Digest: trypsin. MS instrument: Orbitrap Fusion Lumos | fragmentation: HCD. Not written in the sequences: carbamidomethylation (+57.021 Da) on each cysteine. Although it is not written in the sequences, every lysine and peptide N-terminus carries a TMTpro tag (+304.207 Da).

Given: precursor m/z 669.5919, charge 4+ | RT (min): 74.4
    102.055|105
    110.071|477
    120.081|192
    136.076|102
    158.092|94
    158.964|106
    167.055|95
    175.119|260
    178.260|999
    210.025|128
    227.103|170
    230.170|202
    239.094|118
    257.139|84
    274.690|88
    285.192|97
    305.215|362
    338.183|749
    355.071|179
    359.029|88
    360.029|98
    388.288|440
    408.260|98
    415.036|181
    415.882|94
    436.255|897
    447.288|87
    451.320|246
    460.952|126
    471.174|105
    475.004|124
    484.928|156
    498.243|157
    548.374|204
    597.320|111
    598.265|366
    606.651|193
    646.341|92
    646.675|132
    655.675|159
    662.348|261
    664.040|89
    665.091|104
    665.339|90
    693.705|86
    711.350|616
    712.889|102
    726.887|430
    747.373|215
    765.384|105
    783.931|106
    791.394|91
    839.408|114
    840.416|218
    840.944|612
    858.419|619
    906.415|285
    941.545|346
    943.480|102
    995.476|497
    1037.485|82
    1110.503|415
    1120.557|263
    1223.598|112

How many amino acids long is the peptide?
Length: 16 residues.

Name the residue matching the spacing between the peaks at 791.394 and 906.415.
gap=115.021; residue=aspartate (D); residue mass=115.027

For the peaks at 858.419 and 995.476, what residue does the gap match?
The two peaks differ by 137.057; this matches histidine (H), residue mass 137.059.

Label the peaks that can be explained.
y1	175.12
y2	338.18
y4	598.27
y5	711.35
y6	858.42
y7	995.48
y7++	498.24
y8	1110.50
y9	1223.60
y15++	1120.56
y15+++	747.37
b1	436.26
b3	662.35
b4	791.39
b5	906.42
b7++	726.89
b9++	840.94
b10+++	606.65
b11+++	655.68
y1-NH3	158.09
y6-H2O	840.42
a1	408.26
prec-H2O++++	665.09
prec-NH3++++	665.34
internal-PE	227.10
internal-PEED	471.17
Imm-E	102.06
Imm-H	110.07
Imm-F	120.08
Imm-Y	136.08
intact tag	305.22

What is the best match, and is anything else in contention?
1. MPEEDNKIDHFIMEYR [0.99]